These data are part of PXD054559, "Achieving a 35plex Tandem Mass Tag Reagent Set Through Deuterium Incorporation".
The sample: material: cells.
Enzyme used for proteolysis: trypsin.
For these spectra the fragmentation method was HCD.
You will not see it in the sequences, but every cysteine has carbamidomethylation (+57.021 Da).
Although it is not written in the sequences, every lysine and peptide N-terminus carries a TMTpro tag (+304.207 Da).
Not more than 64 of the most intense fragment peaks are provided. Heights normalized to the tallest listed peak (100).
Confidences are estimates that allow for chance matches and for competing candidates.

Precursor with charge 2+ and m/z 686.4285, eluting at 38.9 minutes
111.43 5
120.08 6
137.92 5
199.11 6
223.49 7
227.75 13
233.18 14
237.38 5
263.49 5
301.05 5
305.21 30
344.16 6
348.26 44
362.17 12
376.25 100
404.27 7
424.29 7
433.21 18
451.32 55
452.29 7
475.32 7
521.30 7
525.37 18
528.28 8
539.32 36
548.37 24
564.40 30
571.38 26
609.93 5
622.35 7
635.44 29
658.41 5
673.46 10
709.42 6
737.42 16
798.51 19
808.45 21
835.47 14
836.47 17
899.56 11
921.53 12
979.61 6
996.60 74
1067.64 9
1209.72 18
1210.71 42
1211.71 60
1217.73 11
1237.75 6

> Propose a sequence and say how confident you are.
APTYALK
Posterior probability: 99%
Competing matches: none

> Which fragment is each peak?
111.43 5 unknown
120.08 6 unknown
137.92 5 unknown
199.11 6 int(PT)
223.49 7 unknown
227.75 13 unknown
233.18 14 unknown
237.38 5 unknown
263.49 5 unknown
301.05 5 unknown
305.21 30 intact tag
344.16 6 int(PTY-H2O)
348.26 44 a1
362.17 12 int(PTY)
376.25 100 b1
404.27 7 unknown
424.29 7 unknown
433.21 18 int(PTYA)
451.32 55 y1
452.29 7 unknown
475.32 7 unknown
521.30 7 unknown
525.37 18 unknown
528.28 8 unknown
539.32 36 unknown
548.37 24 unknown
564.40 30 y2
571.38 26 unknown
609.93 5 unknown
622.35 7 unknown
635.44 29 y3
658.41 5 unknown
673.46 10 unknown
709.42 6 a4
737.42 16 b4
798.51 19 y4
808.45 21 b5
835.47 14 unknown
836.47 17 unknown
899.56 11 y5
921.53 12 b6
979.61 6 unknown
996.60 74 y6
1067.64 9 unknown
1209.72 18 unknown
1210.71 42 unknown
1211.71 60 unknown
1217.73 11 unknown
1237.75 6 unknown

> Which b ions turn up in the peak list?
b1, b4, b5 and b6.

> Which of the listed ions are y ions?
y1, y2, y3, y4, y5 and y6.

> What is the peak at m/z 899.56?
The identity of the m/z 899.56 peak is y5: the last 5 residues (TYALK), charge 1+.